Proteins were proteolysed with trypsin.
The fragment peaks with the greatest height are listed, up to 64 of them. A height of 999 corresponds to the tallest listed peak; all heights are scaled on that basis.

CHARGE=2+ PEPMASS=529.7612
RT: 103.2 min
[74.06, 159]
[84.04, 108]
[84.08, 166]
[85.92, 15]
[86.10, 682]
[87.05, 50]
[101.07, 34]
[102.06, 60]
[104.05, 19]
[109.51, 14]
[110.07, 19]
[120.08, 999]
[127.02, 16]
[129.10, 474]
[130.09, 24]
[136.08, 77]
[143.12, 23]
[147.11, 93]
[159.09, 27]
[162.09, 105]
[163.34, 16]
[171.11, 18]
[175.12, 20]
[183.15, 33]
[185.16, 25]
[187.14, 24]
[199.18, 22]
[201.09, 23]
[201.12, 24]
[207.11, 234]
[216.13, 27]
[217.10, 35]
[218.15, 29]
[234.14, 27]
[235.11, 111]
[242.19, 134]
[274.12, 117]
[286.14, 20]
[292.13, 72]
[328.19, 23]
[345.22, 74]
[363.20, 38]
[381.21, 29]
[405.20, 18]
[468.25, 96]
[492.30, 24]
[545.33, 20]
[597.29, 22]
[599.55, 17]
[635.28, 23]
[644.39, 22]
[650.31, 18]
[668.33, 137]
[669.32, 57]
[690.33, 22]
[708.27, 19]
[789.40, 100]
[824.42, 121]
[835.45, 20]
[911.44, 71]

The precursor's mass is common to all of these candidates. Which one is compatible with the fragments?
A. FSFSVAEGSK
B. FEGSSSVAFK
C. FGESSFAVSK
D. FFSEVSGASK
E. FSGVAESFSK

E, i.e. FSGVAESFSK. Counting the matched b and y ions gives 5 for A, 2 for B, 3 for C, 3 for D and 10 for E.

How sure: 99%
Peak labels: 84.04 is immonium E-H2O | 84.08 is immonium K-NH3 | 102.06 is immonium E | 120.08 is immonium F | 129.10 is y1-H2O | 130.09 is y1-NH3 | 143.12 is internal VA-CO | 147.11 is y1 | 171.11 is internal VA | 201.09 is internal AE | 207.11 is a2 | 216.13 is y2-H2O | 217.10 is b2-H2O | 234.14 is y2 | 235.11 is b2 | 274.12 is b3-H2O | 292.13 is b3 | 363.20 is y3-H2O | 381.21 is y3 | 468.25 is y4 | 597.29 is y5 | 650.31 is y6-H2O | 668.33 is y6 | 824.42 is y8 | 911.44 is y9